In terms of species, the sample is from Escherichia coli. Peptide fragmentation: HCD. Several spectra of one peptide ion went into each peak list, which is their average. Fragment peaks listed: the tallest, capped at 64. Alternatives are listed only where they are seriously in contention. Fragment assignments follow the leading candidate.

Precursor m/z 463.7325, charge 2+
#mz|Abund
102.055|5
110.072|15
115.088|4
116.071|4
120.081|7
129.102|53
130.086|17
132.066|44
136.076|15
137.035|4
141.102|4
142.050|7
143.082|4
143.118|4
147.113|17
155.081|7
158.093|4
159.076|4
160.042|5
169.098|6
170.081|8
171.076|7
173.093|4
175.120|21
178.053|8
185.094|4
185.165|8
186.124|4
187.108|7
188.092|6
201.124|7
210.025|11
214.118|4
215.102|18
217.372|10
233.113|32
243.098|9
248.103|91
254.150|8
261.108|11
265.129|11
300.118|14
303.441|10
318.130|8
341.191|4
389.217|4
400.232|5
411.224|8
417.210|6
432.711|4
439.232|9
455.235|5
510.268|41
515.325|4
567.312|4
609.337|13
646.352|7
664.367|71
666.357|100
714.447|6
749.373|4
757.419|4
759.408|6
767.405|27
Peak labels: 175.120 [y1], 439.232 [y3], 510.268 [y4], 609.337 [y5], 666.357 [y6], 767.405 [y7], 261.108 [b2], 318.130 [b3], 158.093 [y1-NH3], 243.098 [b2-H2O], 300.118 [b3-H2O], 132.066 [a1], 233.113 [a2], 155.081 [AT-H2O internal], 159.076 [TG internal], 173.093 [AT internal], 136.076 [imm. Y]
Likeliest peptide: [Carboxymethyl]-TTGVATYR, secure, 99%
Mods: carboxymethylation on the N-terminus | Chemical formula: C39H63N11O15 | Theoretical neutral mass: 925.4505 Da | Matched intensity: 41% | Bonds covered: 6 of 7 | Order not fixed by the main ion series: T6-Y7